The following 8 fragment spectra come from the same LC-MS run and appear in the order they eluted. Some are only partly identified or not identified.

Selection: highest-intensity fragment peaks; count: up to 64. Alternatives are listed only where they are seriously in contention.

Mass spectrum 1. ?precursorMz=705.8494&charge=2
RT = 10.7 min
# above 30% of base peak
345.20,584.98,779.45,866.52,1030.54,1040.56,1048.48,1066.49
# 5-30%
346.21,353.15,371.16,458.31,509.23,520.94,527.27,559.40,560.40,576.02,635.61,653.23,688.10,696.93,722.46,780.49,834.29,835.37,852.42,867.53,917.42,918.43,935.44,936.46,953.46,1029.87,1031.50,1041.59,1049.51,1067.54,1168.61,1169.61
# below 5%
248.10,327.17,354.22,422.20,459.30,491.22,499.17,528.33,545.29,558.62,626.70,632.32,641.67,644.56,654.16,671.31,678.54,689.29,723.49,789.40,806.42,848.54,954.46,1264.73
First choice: EIQC[Propionamide]SGYTLPTK (probable, 90%)
Modified residues: propionamide on C4; Monoisotopic mass: 1409.6861 Da; Mass error: -1.3 ppm; Backbone bonds with an ion: 9 of 11
Interpreted peaks: y2 248.10, y3-18 327.17, y3 345.20, b3-18 353.15, b3 371.16, y4 458.31, y4 M+1 459.30, y9^2 520.94, b4-18 527.27, b4 545.29, y5 559.40, y5 M+1 560.40, y10-18^2 576.02, y10^2 584.98, b5 632.32, b6-18 671.31, b6 689.29, precursor-18^2 696.93, y6 722.46, y6 M+1 723.49, y7 779.45, y7 M+1 780.49, b7-18 834.29, y8-18 848.54, b7 852.42, y8 866.52, y8 M+1 867.53, b8-18 935.44, b8 953.46, b8 M+1 954.46, y9 1040.56, y9 M+1 1041.59, b9-18 1048.48, b9 1066.49, b9 M+1 1067.54, y10 1168.61, y10 M+1 1169.61

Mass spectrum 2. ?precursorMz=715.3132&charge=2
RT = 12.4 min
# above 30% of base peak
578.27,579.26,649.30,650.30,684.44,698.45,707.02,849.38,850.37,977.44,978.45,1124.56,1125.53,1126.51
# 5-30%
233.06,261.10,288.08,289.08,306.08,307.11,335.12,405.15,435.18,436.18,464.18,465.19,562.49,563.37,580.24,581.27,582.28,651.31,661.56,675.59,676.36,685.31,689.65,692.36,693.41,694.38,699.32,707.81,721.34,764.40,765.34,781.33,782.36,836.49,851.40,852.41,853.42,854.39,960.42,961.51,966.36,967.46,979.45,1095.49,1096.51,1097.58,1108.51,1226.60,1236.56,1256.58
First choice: [Carbamidomethyl]-FTFQEAANEC[Carbamidomethyl]R (favoured, 65%); else something else (outside chance, 35%)
Interpreted peaks: b2-18 288.08, b2 306.08, y2 335.12, b3-18 435.18, y3 464.18, b4-18 563.37, y4 578.27, b4 581.27, y5 649.30, b5-18 692.36, b6-17 764.40, b6 781.33, y7 849.38, b7 852.41, y8-17 960.42, b8 966.36, y8 977.44, b9 1095.49, y9 1124.56

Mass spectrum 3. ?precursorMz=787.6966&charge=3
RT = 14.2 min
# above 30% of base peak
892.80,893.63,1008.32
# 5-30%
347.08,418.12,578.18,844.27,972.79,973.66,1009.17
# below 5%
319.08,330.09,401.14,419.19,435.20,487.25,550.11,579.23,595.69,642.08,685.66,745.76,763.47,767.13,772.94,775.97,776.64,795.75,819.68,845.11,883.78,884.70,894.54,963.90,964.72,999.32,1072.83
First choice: [Carbamidomethyl]-C[Carbamidomethyl]EAC[Carbamidomethyl]PPGYSGPTHQGVGLAFAK (uncertain, 60%); else C[Carbamidomethyl]E[Carbamidomethyl]AC[Carbamidomethyl]PPGYSGPTHQGVGLAFAK (outside chance, 15%); else something else (outside chance, 25%)
Interpreted peaks (top candidate): a2 319.08, b2 347.08, b3 418.12, b3 M+1 419.19, b4 578.18, b4 M+1 579.23, y14^2 685.66, y17^2 844.27, y18^2 892.80, y19^2 972.79, y20^2 1008.32

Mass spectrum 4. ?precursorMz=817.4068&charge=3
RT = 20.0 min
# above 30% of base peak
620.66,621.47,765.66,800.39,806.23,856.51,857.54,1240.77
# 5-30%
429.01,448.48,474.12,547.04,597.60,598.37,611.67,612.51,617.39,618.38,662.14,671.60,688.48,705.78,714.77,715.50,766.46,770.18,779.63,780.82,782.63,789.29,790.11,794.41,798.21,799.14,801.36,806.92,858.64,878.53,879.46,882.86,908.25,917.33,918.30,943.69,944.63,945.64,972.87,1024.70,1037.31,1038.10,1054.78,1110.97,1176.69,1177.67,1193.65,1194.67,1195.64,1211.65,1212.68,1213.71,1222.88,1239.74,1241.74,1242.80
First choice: unknown

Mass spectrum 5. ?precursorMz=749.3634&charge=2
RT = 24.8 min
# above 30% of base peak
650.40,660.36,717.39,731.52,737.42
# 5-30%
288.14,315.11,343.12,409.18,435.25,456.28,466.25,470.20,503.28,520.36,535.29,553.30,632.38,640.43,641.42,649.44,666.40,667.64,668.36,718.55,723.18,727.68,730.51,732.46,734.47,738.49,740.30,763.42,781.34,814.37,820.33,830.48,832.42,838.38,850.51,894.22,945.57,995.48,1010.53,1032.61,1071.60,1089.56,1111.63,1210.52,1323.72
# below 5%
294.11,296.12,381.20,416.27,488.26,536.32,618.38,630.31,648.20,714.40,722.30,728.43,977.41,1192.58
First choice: GE[Methyl]WTC[Carbamidomethyl]IAYSQLR (probable, 85%); else something else (outside chance, 15%)
Modified residues: methylation on E2 and carbamidomethylation on C5; Monoisotopic mass: 1496.7082 Da; Mass error: +2.7 ppm; Backbone bonds with an ion: 9 of 11
Interpreted peaks: y2 288.14, y3 416.27, b4-18 470.20, b4 488.26, y4 503.28, b5-18 630.31, y10-18^2 640.43, b5 648.20, y10^2 or y5-17 649.44, y5 666.40, y6 737.42, y6 M+1 738.49, precursor-18^2 740.30, b7-18 814.37, b7 832.42, y7 850.51, b8-18 977.41, b8 995.48, y8 1010.53, y9 1111.63, b10-18 1192.58, b10 1210.52, b11 1323.72

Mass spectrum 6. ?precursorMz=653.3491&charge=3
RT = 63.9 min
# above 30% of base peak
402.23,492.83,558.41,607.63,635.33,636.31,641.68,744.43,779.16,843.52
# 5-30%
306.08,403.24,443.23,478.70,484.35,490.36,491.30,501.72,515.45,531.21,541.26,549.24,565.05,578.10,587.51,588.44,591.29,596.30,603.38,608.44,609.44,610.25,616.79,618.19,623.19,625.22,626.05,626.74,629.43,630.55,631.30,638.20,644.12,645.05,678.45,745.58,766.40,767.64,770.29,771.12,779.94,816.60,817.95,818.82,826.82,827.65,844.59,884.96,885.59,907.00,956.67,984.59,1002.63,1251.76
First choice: [Carbamidomethyl]-FTPNWLSVLVDNLPGTK (favoured, 65%); else something else (outside chance, 35%)
Interpreted peaks: b2 306.08, y4 402.23, y9^2 478.70, b8-18^2 492.83, b8^2 501.72, y5 515.45, b9^2 558.41, b10^2 607.63, y6 629.43, y7 744.43, y7 M+1 745.58, b13^2 779.16, b6 816.60, y8 843.52, y8 M+1 844.59, y9 956.67, b8-18 984.59, b8 1002.63

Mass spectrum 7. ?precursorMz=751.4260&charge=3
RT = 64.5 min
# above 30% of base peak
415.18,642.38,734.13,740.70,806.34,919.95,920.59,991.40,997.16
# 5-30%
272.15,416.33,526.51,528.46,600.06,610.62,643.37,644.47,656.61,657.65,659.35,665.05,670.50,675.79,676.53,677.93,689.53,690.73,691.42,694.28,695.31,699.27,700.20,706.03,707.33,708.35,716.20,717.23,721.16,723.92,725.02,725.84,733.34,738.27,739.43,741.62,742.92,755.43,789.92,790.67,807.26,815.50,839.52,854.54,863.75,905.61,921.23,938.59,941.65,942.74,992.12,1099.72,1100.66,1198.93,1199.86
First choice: FLPSEQIQGVVISVINLE[Methyl]PR (uncertain, 40%); else something else (uncertain, 60%)
Interpreted peaks: y2 272.15, y3 415.18, y3 M+1 416.33, y4 528.46, b11^2 600.06, y5 642.38, b12^2 656.61, b14-18^2 740.70, y6 755.43, b15^2 806.34, b7 815.50, y7 854.54, b17^2 919.95, y8 941.65, b18^2 991.40, b10 1099.72, b10 M+1 1100.66

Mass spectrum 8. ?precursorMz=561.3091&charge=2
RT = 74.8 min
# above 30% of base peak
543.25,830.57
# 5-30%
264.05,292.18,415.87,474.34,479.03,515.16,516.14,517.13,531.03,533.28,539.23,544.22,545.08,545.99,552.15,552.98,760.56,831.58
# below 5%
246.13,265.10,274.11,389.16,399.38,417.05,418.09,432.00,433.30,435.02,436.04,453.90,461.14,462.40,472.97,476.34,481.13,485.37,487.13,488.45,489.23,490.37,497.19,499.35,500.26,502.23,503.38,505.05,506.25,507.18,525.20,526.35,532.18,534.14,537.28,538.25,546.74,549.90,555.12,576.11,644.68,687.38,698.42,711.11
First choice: [Carbamidomethyl]-SFPNLAFIR (uncertain, 60%); else something else (uncertain, 40%)
Interpreted peaks: a2 264.05, b2-18 274.11, b2 292.18, b3 389.16, y7^2 415.87, b4 503.38, y4 506.25, precursor-18^2 552.15, b6 687.38, y7 830.57, y7 M+1 831.58

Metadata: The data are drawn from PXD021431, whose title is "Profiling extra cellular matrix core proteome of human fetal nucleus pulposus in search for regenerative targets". The origin of the sample is Homo sapiens. The study compares the core extracellular matrix proteome of human fetal and healthy adult intervertebral disc nucleus pulposus to find proteins with regenerative potential, with degenerated discs as an additional comparison group. Proteins were extracted from disc tissue, pre-fractionated by SDS-PAGE and analysed label-free by LC-MS/MS. About 200 mg nucleus pulposus tissue extracted with RIPA and 2% SDS buffers, organic-solvent cleanup, 10% SDS-PAGE pre-fractionation, in-gel tryptic digestion, label-free ESI-LC-MS/MS on an LTQ Orbitrap Velos. Experimental condition: material: nucleus pulposus tissue; extract: total protein (RIPA and 2% SDS), SDS-PAGE pre-fractionated. The digest was prepared with trypsin. The fragmentation method was CID, and the measurements were made on LTQ Orbitrap Velos. MS2 resolution: low (0.5 m/z tolerance).